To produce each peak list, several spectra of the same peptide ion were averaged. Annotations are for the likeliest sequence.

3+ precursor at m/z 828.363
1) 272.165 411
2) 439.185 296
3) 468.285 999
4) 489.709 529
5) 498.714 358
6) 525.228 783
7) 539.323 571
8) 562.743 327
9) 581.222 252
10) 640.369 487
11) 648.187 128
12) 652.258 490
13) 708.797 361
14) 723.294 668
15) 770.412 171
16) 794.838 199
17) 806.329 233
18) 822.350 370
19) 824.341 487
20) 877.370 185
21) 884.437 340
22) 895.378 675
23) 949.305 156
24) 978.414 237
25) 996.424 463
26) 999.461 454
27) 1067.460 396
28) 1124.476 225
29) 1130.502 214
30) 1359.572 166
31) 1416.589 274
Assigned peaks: 468.285 -> y4; 525.228 -> b12-H2O++; 895.378 -> b10; 723.294 -> b8; 539.323 -> y5; 489.709 -> b11-H2O++; 652.258 -> b7; 640.369 -> y6; 824.341 -> b9; 996.424 -> b11; 999.461 -> y9; 272.165 -> y2; 1067.460 -> b12; 822.350 -> prec-H2O+++; 708.797 -> y14++; 498.714 -> b11++; 884.437 -> y8; 562.743 -> b13++; 439.185 -> b10-H2O++; 1416.589 -> y14; 581.222 -> b6; 978.414 -> b11-H2O; 806.329 -> b9-H2O; 1124.476 -> b13; 1130.502 -> y10; 794.838 -> y16++; 877.370 -> b10-H2O; 1359.572 -> y13
Peptide call: [+42.0106]-AHSN[+0.9840]GAAATATAGGGDMDDETAPVPR, secure, 99%
Calculated monoisotopic mass: 2482.0667 Da | Matched intensity: 96% | Stretches of unproven order: A1-A6, G14-D16, D19-E20, P23-V24, P25-R26

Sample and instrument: Organism: Zea mays. Note that fragmentation was by CID.